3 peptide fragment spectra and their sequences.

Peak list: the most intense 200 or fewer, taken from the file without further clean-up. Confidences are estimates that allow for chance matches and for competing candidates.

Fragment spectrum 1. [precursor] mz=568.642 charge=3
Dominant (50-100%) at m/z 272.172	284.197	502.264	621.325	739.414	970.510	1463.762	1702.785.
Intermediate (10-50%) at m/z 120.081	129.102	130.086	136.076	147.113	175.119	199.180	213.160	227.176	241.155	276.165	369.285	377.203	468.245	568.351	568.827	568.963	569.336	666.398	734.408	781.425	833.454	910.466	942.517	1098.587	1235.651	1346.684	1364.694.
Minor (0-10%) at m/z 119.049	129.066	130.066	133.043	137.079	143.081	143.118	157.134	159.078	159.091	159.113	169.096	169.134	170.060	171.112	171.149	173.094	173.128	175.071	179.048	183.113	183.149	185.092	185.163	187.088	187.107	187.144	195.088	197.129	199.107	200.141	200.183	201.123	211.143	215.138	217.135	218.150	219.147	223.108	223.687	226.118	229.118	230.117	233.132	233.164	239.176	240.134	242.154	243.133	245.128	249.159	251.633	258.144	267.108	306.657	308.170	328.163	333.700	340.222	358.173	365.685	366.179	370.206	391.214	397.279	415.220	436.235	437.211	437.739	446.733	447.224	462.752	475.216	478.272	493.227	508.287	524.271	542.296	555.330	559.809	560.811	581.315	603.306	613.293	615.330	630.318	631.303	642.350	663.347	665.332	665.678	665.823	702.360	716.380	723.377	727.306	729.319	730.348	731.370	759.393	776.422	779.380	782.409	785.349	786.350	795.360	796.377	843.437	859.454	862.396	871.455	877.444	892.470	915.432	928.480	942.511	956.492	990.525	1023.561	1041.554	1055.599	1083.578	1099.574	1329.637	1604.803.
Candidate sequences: {"[+27.9949]-LVVEHGLGHLPFTEK": "highly likely, 90%"}
Modifications: formylation on the N-terminus
Chemical formula: C79H122N20O22
Calculated monoisotopic mass: 1702.9043 Da
Order not shown by the fragments: L1-V2, T13-E14
Ions assigned: 120.081 immonium F | 129.102 y1-18 | 130.066 y2-17^2+ | 130.086 y1-17 | 143.118 internal GL-28 | 147.113 y1 | 171.112 internal GL | 183.149 internal LP-28 | 195.088 internal HG | 201.123 internal VE-28 | 211.143 internal LP | 213.160 a2 | 217.135 internal PF-28 | 229.118 internal VE | 241.155 b2 | 245.128 internal PF | 258.144 y2-18 | 267.108 internal EH | 308.170 internal HGL | 340.222 b3 | 366.179 internal VEH | 377.203 y3 | 436.235 y7^2+ | 437.211 internal EHGL | 475.216 internal PFTE | 524.271 y4 | 542.296 b10^2+ | 621.325 y5 | 663.347 b6 | 723.377 y13-18^2+ | 734.408 y6 | 776.422 b7 | 833.454 b8 | 928.480 y8 | 942.517 a9 | 970.510 b9 | 1023.561 y9-18 | 1098.587 y10 | 1235.651 y11 | 1346.684 y12-18 | 1364.694 y12 | 1463.762 y13

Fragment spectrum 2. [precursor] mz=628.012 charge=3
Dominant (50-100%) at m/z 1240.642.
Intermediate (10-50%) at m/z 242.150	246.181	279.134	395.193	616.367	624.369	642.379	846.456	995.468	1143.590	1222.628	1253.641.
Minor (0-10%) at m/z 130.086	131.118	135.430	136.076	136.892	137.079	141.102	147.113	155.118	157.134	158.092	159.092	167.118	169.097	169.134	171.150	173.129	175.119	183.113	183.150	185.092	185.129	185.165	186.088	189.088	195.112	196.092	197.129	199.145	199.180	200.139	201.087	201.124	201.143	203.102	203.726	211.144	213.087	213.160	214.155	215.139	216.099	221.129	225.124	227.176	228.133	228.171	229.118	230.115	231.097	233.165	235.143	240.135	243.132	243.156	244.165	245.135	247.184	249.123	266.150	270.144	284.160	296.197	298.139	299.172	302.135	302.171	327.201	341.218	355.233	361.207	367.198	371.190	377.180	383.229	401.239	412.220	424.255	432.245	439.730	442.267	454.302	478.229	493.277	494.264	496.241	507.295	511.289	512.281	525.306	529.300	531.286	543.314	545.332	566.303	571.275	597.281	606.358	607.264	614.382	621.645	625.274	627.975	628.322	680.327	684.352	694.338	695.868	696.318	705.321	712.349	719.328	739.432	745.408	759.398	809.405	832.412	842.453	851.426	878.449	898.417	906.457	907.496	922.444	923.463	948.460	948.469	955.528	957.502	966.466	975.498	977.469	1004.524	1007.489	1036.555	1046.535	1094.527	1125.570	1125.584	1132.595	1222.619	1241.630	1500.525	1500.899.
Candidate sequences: {"IQLSTVPPAETEAIADVK": "almost certain, 99%"}
Modifications: none
Chemical formula: C83H140N20O29
Calculated monoisotopic mass: 1881.0095 Da
Order not shown by the fragments: I1-Q2
Ions assigned: 130.086 y1-17 | 141.102 internal PA-28 | 147.113 y1 | 157.134 internal AI-28 | 167.118 internal PP-28 | 169.097 internal PA | 169.134 internal VP-28 | 173.129 internal LS-28 | 183.113 internal LS-18 | 185.129 internal AI | 189.088 internal ST | 195.112 internal PP | 197.129 internal VP | 201.087 internal AE | 201.124 internal LS | 203.102 internal ET-28 | 213.087 internal ET-18 | 214.155 a2 | 225.124 b2-17 | 228.171 y2-18 | 231.097 internal ET | 242.150 b2 | 246.181 y2 | 247.184 y2 isotope | 266.150 internal PPA | 284.160 internal LST-18 | 298.139 internal PAE | 302.135 internal AET | 302.171 internal LST | 355.233 b3 | 361.207 y3 | 371.190 internal AIAD | 395.193 internal PPAE | 401.239 internal LSTV | 424.255 b4-18 | 432.245 y4 | 442.267 b4 | 496.241 internal PPAET | 525.306 b5-18 | 543.314 b5 | 545.332 y5 | 616.367 y6 | 624.369 b6-18 | 642.379 b6 | 739.432 b7 | 745.408 y7 | 846.456 y8 | 975.498 y9 | 1046.535 y10 | 1125.584 y11-18 | 1143.590 y11 | 1222.628 y12-18 | 1240.642 y12

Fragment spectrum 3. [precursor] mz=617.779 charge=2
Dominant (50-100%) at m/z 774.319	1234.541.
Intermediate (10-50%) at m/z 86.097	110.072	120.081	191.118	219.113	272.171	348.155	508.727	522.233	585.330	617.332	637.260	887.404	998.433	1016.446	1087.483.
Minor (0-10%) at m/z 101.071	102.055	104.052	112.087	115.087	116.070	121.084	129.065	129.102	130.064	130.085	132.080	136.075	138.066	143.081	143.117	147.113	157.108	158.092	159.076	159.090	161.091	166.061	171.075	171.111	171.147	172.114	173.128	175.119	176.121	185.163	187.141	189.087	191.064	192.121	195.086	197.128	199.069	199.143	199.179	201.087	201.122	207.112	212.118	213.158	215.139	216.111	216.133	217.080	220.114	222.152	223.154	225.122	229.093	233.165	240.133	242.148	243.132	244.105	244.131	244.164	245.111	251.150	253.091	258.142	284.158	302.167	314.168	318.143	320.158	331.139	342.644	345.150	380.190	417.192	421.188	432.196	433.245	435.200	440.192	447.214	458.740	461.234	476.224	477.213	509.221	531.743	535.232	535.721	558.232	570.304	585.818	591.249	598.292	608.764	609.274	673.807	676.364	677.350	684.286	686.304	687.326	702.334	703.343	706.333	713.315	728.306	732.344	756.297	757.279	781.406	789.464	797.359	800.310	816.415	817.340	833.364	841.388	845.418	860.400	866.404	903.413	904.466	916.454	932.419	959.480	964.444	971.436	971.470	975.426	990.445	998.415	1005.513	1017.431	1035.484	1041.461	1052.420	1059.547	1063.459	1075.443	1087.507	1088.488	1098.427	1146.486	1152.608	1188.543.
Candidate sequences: {"FAELHDTS[+27.9949]MR": "highly likely, 85%", "other": "less likely, 15%"}
Modifications: formylation on S8
Chemical formula: C52H79N15O18S
Calculated monoisotopic mass: 1233.5448 Da
Order not shown by the fragments: S8-M9
Ions assigned: 86.097 immonium L/I | 102.055 immonium E | 104.052 immonium M | 110.072 immonium H | 112.087 immonium R-17 | 120.081 immonium F | 121.084 immonium F isotope | 157.108 y1-18 | 158.092 y1-17 | 175.119 y1 | 176.121 y1 isotope | 189.087 internal DT-28 | 191.118 a2 | 192.121 a2 isotope | 201.087 internal AE | 215.139 internal EL-28 | 217.080 internal DT | 219.113 b2 | 220.114 b2 isotope | 223.154 internal LH-28 | 225.122 internal EL-18 | 243.132 internal EL | 251.150 internal LH | 253.091 internal HD | 314.168 internal AEL | 320.158 a3 | 348.155 b3 | 380.190 internal ELH | 421.188 y3 | 433.245 a4 | 435.200 y7-18^2+ | 461.234 b4 | 508.727 y8^2+ | 522.233 y4 | 570.304 a5 | 598.292 b5 | 637.260 y5 | 774.319 y6 | 887.404 y7 | 998.433 y8-18 | 1016.446 y8 | 1087.483 y9 | 1088.488 y9 isotope

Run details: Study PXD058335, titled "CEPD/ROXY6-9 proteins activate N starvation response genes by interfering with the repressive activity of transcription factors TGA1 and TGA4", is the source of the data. The analysed material came from Arabidopsis thaliana. Cleaved with trypsin. The instrument used was Q Exactive HF. Note that fragments of known charge are reported as if singly charged.